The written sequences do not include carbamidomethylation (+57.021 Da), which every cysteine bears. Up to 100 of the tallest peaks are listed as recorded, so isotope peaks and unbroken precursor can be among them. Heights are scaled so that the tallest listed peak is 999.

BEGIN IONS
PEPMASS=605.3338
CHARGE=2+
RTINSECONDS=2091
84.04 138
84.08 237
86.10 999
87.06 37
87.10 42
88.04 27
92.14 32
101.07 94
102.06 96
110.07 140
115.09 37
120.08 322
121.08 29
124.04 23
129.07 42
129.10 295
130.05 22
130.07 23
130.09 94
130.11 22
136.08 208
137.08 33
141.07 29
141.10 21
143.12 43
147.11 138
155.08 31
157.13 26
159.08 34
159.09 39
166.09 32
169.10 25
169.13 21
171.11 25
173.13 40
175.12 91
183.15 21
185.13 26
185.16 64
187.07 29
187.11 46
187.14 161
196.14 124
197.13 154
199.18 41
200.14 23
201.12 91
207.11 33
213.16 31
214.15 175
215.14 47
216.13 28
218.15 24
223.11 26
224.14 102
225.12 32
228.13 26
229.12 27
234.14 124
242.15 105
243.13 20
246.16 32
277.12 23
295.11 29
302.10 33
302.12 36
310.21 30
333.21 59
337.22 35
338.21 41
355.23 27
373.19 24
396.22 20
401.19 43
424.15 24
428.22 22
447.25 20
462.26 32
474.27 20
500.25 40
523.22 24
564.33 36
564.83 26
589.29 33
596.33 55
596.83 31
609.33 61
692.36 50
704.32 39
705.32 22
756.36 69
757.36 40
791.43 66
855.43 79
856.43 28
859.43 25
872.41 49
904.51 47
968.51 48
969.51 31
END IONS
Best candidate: QLIVM[Oxidation]FEVSK 0.99
PTMs: oxidation on M5; Calculated monoisotopic mass: 1208.6475 Da; Explained intensity: 65%; Backbone bonds with an ion: 8 of 9; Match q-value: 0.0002; Neutral mass: 1208.653 Da; Order not fixed by the main ion series: Q1-L2
Assignments: 84.04 imm E-H2O | 84.08 imm K-NH3 | 86.10 imm L/I | 87.10 imm L/I M+1 | 101.07 a1 | 102.06 imm E | 120.08 imm F | 121.08 imm F M+1 | 129.10 y1-H2O | 130.09 y1-NH3 | 147.11 y1 | 169.10 internal VS-H2O | 185.16 internal IV-CO | 187.11 internal VS | 201.12 internal EV-CO | 213.16 internal IV | 214.15 a2 | 216.13 y2-H2O | 224.14 b2-H2O | 225.12 b2-NH3 | 229.12 internal EV | 234.14 y2 | 242.15 b2 | 277.12 internal FE | 295.11 internal M[Oxidation]F | 333.21 y3 | 337.22 b3-H2O | 338.21 b3-NH3 | 355.23 b3 | 396.22 y7-CH4SO 2+ | 424.15 internal M[Oxidation]FE | 428.22 y7 2+ | 462.26 y4 | 523.22 internal VM[Oxidation]FE | 596.33 parent-H2O 2+ | 596.83 parent-H2O 2+ M+1 | 609.33 y5 | 692.36 y6-CH4SO | 756.36 y6 | 757.36 y6 M+1 | 791.43 y7-CH4SO | 855.43 y7 | 856.43 y7 M+1 | 859.43 b7-H2O | 904.51 y8-CH4SO | 968.51 y8 | 969.51 y8 M+1
Looks chimeric with: TIPGM[Oxidation]VVINPADDVEAR [z=3] - 175.12 y1 | 215.14 b2 | 246.16 y2 | 474.27 y4 | 589.29 y5 | 704.32 y6 | 872.41 y8

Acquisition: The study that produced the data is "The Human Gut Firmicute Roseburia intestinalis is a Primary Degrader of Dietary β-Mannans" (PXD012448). The analysed material came from Roseburia intestinalis L1-82. Conditions of this sample: strain: L1-82; genome: PRJNA30005; medium: YCFA with 0.5% acetylated galactoglucomannan; time: mid-exponential phase. Digestion protease: trypsin. Setup: Q Exactive, HCD.